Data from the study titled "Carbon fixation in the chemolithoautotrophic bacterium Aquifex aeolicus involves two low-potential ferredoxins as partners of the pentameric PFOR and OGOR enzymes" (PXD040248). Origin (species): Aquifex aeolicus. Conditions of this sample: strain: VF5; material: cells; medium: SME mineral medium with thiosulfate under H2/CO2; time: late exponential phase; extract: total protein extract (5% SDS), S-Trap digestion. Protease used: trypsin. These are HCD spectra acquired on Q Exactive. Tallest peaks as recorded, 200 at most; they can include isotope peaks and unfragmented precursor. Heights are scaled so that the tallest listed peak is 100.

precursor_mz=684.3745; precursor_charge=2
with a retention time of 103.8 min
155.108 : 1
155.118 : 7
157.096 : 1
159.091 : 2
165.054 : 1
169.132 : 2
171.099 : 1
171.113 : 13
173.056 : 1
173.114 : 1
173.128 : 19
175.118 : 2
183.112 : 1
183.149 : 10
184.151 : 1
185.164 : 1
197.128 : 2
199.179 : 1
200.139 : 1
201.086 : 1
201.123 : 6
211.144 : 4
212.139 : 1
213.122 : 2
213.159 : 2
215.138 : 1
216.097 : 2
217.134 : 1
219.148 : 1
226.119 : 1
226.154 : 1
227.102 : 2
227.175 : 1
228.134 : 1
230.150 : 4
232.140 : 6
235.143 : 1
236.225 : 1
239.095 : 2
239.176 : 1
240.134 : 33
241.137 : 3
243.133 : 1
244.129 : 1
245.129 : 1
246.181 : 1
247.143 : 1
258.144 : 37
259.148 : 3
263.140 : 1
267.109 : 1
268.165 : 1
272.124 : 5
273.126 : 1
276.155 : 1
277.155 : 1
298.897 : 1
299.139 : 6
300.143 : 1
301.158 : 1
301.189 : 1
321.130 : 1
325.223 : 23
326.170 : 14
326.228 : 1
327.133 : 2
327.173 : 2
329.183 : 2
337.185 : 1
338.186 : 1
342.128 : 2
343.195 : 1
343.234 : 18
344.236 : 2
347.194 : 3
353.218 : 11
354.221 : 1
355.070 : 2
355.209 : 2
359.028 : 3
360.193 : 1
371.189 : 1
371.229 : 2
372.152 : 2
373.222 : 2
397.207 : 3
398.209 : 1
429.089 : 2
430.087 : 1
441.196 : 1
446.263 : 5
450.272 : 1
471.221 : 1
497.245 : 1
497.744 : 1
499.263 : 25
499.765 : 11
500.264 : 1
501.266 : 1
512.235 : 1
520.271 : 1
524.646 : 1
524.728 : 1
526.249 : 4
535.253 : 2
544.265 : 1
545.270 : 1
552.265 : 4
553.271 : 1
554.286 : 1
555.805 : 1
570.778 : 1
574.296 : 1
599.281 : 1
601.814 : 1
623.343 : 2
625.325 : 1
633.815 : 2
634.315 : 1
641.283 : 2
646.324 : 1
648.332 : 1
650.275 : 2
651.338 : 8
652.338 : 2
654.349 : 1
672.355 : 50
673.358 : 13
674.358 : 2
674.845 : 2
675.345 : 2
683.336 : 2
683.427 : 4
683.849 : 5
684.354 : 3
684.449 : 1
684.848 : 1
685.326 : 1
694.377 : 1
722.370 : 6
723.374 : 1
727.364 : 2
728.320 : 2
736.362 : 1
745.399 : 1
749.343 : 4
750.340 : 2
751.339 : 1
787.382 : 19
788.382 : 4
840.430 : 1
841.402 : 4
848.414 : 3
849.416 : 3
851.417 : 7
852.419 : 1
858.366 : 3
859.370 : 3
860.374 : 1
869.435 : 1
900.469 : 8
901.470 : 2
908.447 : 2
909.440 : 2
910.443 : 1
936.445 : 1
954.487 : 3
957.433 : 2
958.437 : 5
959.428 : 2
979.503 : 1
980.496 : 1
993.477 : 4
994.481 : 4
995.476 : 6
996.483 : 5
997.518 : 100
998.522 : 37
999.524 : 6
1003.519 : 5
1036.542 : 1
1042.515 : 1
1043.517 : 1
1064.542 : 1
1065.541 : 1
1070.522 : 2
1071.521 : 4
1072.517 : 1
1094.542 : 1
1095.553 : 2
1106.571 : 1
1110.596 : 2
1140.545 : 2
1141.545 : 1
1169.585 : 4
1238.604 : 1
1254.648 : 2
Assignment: LGSIPIDPEVAEK [0.99]
PTMs: none
Error: +0.0 ppm
Precursor neutral mass: 1366.734 Da
Cleavage: one end was not made by the enzyme
Residues the ladder does not order: P8-E9, E12-K13
Explained peaks: {"171.113": "b2", "173.128": "int SI-CO", "183.112": "int SI-H2O", "183.149": "int IP-CO", "184.151": "int IP-CO isotope", "201.086": "int AE", "201.123": "int SI", "211.144": "int IP", "227.102": "int PE", "230.150": "a3", "240.134": "b3-H2O", "241.137": "b3-H2O isotope", "258.144": "b3", "259.148": "b3 isotope", "276.155": "y2", "326.170": "int PID", "327.173": "int PID isotope", "329.183": "y3-H2O", "342.128": "int DPE", "343.234": "a4", "344.236": "a4 isotope", "347.194": "y3", "353.218": "b4-H2O", "354.221": "b4-H2O isotope", "371.229": "b4", "397.207": "int PEVA", "398.209": "int PEVA isotope", "441.196": "int DPEV", "446.263": "y4", "450.272": "b5-H2O", "499.263": "y9++", "499.765": "y9++ isotope", "500.264": "y9++ 2nd isotope", "526.249": "int PEVAE", "552.265": "int PIDPE", "553.271": "int PIDPE isotope", "555.805": "y10++", "651.338": "int PIDPEV", "652.338": "int PIDPEV isotope", "654.349": "y6-H2O", "672.355": "y6", "673.358": "y6 isotope", "674.358": "y6 2nd isotope", "787.382": "y7", "788.382": "y7 isotope", "900.469": "y8", "901.470": "y8 isotope", "979.503": "y9-H2O", "997.518": "y9", "998.522": "y9 isotope", "999.524": "y9 2nd isotope", "1110.596": "y10", "1254.648": "y12"}